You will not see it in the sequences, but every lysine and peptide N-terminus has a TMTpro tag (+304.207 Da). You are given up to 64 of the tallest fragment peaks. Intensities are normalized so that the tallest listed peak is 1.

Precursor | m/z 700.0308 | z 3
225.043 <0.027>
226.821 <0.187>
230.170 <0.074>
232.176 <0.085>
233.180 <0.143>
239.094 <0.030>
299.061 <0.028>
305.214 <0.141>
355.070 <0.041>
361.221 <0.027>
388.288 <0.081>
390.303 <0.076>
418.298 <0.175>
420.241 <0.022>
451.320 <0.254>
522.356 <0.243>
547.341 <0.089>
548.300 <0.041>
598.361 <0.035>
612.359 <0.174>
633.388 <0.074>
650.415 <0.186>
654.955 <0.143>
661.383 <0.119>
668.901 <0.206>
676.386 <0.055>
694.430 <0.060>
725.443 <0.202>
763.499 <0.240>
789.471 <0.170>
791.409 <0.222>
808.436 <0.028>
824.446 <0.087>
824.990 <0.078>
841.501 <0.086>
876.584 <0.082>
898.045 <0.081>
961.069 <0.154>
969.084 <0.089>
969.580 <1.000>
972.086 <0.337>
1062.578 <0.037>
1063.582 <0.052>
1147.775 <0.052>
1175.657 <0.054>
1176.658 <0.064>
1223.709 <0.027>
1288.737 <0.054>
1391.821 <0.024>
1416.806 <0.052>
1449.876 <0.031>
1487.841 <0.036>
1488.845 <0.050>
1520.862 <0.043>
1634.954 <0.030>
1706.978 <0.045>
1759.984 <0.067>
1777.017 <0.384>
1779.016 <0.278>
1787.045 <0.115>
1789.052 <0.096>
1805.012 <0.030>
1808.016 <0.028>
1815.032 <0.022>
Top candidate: DQLYQQFESGM[Oxidation]K
P(correct): 0.90
Explained intensity: 11%
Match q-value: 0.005
Species: Bdellovibrio bacteriovorus
Precursor neutral mass: 2097.071 Da
Fragment matches:
m/z 305.214: whole tag
m/z 420.241: b1
m/z 451.320: y1
m/z 548.300: b2
m/z 598.361: y2
m/z 633.388: a3
m/z 661.383: b3
m/z 824.446: b4
Another precursor seems to contribute: IEEDKILQAK, 3+, precursor 700.43. Ions: y2 522.356, b2 547.341, y3 650.415, b3 676.386, y4 763.499, b4 791.409, y5 876.584, b5 1223.709, b7 1449.876

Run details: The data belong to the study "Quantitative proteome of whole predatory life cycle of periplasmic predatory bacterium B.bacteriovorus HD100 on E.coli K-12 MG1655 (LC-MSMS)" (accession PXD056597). Sample: Bdellovibrio bacteriovorus HD100. Sample details: strain: HD100 and K-12 MG1655; material: cell pellet; genotype: wild type; medium: Ca/HEPES buffer. Enzyme used for proteolysis: trypsin. The experiment used Orbitrap Fusion Lumos as its mass spectrometer.